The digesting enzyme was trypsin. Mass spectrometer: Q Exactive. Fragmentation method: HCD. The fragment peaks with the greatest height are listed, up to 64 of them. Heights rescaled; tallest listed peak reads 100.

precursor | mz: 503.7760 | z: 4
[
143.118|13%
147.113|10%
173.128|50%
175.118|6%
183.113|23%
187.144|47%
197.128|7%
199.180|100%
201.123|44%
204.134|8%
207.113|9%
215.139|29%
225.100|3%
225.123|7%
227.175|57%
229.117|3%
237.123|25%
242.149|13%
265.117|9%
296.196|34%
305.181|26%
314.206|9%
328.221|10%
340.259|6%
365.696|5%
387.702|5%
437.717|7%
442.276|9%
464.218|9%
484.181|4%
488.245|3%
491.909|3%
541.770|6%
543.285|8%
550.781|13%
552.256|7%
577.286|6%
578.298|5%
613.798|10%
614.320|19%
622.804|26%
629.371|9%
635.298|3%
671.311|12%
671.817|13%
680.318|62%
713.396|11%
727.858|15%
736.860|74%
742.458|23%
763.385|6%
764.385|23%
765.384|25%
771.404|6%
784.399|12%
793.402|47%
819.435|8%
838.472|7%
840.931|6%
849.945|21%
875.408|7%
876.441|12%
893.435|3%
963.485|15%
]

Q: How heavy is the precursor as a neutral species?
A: (m/z − 1.00728) × 4 = 2011.075 Da.

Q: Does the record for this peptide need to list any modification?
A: No, none.

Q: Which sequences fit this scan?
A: {"VTLLLLDGSHSYVATHTGK": "99%"}

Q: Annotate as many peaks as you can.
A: 147.113 = y1, 204.134 = y2, 305.181 = y3, 543.285 = y5, 614.320 = y6, 713.396 = y7, 963.485 = y9, 550.781 = y10 2+, 622.804 = y12 2+, 680.318 = y13 2+, 736.860 = y14 2+, 793.402 = y15 2+, 849.945 = y16 2+, 201.123 = b2, 314.206 = b3, 541.770 = y10-H2O 2+, 613.798 = y12-H2O 2+, 671.311 = y13-H2O 2+, 727.858 = y14-H2O 2+, 784.399 = y15-H2O 2+, 840.931 = y16-H2O 2+, 183.113 = b2-H2O, 296.196 = b3-H2O, 173.128 = a2, 187.144 = TL-CO internal, 197.128 = TL-H2O internal, 199.180 = LL-CO internal, 215.139 = TL internal, 225.100 = SH internal, 227.175 = LL internal, 229.117 = LD internal, 328.221 = TLL internal, 340.259 = LLL internal, 671.817 = y13-H2O 2+ 13C

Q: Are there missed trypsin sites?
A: None present.

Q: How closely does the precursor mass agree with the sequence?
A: Theoretical m/z 503.7757; mass error +0.5 ppm.

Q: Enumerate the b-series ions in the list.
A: b2 and b3.

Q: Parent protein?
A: Fatty acid synthase (PSYICH_LOCUS15116, A0A9P0DBQ1), residues 2213 to 2231.